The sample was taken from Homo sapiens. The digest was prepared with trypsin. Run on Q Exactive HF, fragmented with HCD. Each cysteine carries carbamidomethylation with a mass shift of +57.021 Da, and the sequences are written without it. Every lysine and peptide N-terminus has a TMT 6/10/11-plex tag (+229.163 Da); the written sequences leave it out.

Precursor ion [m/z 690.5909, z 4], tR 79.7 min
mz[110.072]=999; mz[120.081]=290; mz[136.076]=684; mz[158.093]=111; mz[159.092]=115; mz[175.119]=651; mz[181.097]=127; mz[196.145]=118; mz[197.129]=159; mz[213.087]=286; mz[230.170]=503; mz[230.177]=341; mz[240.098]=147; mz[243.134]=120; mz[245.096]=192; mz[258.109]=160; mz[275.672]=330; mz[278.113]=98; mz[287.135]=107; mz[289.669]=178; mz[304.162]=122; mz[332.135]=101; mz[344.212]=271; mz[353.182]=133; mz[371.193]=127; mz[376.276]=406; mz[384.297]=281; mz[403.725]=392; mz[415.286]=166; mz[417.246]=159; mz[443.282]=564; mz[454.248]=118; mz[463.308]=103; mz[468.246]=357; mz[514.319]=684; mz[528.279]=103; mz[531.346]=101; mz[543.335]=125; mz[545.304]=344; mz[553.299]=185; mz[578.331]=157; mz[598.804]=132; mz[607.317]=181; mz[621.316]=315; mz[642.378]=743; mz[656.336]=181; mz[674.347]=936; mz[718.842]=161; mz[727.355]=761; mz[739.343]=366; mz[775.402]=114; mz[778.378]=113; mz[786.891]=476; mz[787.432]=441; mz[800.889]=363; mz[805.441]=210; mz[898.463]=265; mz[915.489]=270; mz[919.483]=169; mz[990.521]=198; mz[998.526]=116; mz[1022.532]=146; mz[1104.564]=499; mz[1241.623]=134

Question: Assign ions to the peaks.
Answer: immonium H = 110.072; y5 = 674.347; b11^2 = 727.355; b4 = 642.378; b3 = 514.319; immonium Y = 136.076; y1 = 175.119; b2 = 443.282; tag ion = 230.170; b8 = 1104.564; y6 = 787.432; b12^2 = 800.889; y4 = 545.304; b9^2 = 621.316; immonium F = 120.081; PD internal = 213.087; b1 = 344.212; y7 = 915.489; y7-NH3 = 898.463; b5 = 805.441; b7 = 990.521; PM(+15.99) internal = 245.096; y5-H2O = 656.336; b6 = 919.483; a2 = 415.286; b11-NH3^2 = 718.842; EQ internal = 258.109; y3 = 417.246; EQ-H2O internal = 240.098; b9 = 1241.623; QIE-H2O internal = 353.182; QIE internal = 371.193; y2 = 304.162; IE internal = 243.134; y8-CH4SO = 998.526; y1-NH3 = 158.093; y2-NH3 = 287.135; y4-NH3 = 528.279; YN internal = 278.113

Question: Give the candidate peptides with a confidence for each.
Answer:
- NVAQYNANHPDFPM(+15.99)QIEQLER [99%]